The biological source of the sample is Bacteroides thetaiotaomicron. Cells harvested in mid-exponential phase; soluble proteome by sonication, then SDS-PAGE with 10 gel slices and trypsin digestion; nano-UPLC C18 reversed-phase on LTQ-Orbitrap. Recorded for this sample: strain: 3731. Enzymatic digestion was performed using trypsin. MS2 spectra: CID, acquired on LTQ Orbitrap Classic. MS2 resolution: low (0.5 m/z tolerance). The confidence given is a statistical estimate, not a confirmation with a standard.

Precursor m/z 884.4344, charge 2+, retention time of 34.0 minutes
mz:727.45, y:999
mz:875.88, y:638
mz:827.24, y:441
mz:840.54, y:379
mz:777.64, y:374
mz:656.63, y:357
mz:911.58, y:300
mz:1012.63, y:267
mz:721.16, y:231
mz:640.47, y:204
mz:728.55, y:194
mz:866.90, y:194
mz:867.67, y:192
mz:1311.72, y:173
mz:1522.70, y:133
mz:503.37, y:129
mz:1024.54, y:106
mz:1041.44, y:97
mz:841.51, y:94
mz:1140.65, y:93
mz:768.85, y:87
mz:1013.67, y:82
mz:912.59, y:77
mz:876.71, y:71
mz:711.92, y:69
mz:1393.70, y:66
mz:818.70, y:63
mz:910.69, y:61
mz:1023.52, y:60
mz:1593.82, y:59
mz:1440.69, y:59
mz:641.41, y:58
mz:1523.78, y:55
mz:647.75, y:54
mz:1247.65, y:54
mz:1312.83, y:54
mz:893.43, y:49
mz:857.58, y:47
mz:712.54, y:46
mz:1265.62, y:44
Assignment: DVLEGNQTAISHQEAR
Confidence in the match: 99%
Modifications: none
Molecular formula: C72H118N24O28
Observed mass: 1766.854 Da
Fragment ions: 503.37: y4, 640.47: y5, 641.41: y5 isotope, 656.63: y12++, 711.92: y13-H2O++, 721.16: y13++, 727.45: y6, 728.55: y6 isotope, 777.64: y14++, 827.24: y15++, 840.54: y7, 841.51: y7 isotope, 857.58: b8, 875.88: precursor-H2O++, 893.43: y8-H2O, 911.58: y8, 912.59: y8 isotope, 1012.63: y9, 1013.67: y9 isotope, 1023.52: b10-H2O, 1024.54: b10-NH3, 1140.65: y10, 1247.65: b12-H2O, 1265.62: b12, 1311.72: y12, 1312.83: y12 isotope, 1393.70: b13, 1440.69: y13, 1522.70: b14, 1523.78: b14 isotope, 1593.82: b15